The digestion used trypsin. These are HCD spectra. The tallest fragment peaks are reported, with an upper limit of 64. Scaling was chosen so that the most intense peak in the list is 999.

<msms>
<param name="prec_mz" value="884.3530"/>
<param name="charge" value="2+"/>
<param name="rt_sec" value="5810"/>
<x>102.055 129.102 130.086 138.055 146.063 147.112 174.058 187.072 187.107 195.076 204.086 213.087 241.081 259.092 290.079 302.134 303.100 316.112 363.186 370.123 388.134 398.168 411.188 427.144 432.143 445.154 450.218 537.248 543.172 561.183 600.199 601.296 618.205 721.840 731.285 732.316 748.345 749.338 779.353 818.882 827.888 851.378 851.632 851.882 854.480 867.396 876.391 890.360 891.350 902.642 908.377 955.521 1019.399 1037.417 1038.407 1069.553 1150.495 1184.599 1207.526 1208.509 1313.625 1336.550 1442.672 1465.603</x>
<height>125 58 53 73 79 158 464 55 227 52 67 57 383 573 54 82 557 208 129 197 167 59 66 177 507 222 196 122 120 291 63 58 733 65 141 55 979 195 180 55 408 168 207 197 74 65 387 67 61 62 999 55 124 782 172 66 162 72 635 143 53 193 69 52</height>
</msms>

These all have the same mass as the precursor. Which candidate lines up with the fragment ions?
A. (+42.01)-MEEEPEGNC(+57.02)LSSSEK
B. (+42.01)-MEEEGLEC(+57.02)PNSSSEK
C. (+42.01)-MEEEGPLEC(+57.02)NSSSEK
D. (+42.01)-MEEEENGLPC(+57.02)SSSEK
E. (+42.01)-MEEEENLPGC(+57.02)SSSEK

B; (+42.01)-MEEEGLEC(+57.02)PNSSSEK. b and y ions matched: 11 for A, 16 for B, 13 for C, 11 for D and 11 for E.

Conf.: near certain, 99%
Identified fragments:
908.377	y(8)
748.345	y(7)
1037.417	y(9)
618.205	b(5)
1207.526	y(11)
259.092	int EE
303.100	b(2)
432.143	b(3)
174.058	b(1)
241.081	int EE-H2O
561.183	b(4)
445.154	int EEEG
316.112	int EEG
370.123	int EEE-H2O
450.218	y(4)
388.134	int EEE
1150.495	y(10)
147.112	y(1)
731.285	b(6)
363.186	y(3)
102.055	imm E
1019.399	y(9)-H2O
537.248	y(5)
543.172	b(4)-H2O
146.063	a(1)
890.360	y(8)-H2O
600.199	b(5)-H2O
891.350	y(8)-NH3
129.102	y(1)-H2O
187.072	int EG
290.079	int EC(+57.02)
130.086	y(1)-NH3
1465.603	y(13)